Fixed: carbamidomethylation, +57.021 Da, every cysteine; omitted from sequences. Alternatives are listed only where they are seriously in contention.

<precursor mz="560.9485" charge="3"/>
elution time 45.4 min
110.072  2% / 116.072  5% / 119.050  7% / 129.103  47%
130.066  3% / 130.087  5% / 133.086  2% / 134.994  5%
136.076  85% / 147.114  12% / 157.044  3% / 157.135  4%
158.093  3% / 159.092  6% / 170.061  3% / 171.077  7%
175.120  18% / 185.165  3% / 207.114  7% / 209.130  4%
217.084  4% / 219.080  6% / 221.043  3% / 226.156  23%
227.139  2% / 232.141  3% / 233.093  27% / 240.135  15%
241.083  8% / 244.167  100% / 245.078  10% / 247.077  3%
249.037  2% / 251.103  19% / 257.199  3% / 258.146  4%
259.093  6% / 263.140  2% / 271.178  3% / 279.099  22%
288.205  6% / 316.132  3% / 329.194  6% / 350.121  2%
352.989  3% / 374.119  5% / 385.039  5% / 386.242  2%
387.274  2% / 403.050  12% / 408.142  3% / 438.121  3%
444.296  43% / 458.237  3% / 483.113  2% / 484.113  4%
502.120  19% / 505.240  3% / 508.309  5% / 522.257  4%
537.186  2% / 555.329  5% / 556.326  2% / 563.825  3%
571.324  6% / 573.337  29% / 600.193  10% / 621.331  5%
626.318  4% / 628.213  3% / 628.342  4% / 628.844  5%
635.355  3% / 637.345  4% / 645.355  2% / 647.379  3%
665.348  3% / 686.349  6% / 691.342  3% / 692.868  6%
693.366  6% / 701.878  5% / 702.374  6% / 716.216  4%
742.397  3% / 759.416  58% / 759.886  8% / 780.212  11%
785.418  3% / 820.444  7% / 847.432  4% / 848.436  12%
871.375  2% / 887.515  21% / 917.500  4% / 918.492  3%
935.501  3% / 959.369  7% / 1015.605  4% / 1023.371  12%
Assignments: 136.076: imm. Y, 759.416: y6, 444.296: y4, 573.337: y5, 279.099: b2, 887.515: y7, 251.103: a2, 175.120: y1, 240.135: internal-EK-18, 245.078: internal-N[Deamidated]E, 241.083: internal-EE-18, 259.093: internal-EE, 159.092: imm. W, 693.366: y11-17^2+, 692.868: y11-18^2+, 702.374: y11^2+ isotope, 288.205: y2, 701.878: y11^2+, 508.309: y8^2+, 555.329: y5-18, 628.844: y10-17^2+, 374.119: internal-N[Deamidated]EE, 1015.605: y8, 258.146: internal-EK, 217.084: internal-N[Deamidated]E-28, 628.342: y10-18^2+, 271.178: y2-17, 257.199: internal-KK, 316.132: internal-WE, 408.142: b3, 563.825: y9-18^2+, 158.093: y1-17, 742.397: y6-17, 387.274: y3, 537.186: b4, 386.242: internal-EKK
Proposed peptide: YN[Deamidated]EEEKKWEGVLR
ID confidence: high
Next best: nothing close
PTMs: deamidation on N2
Explained intensity: 47%
Bonds covered: 11 of 12
From protein: Kelch-like protein 40 (KLHL40, Q2TBA0)
Taxon: Homo sapiens
Residues the ladder does not order: Y1-N2

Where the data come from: The sample analysed here came from Homo sapiens. For digestion, trypsin was used. Note that fragmentation was by HCD.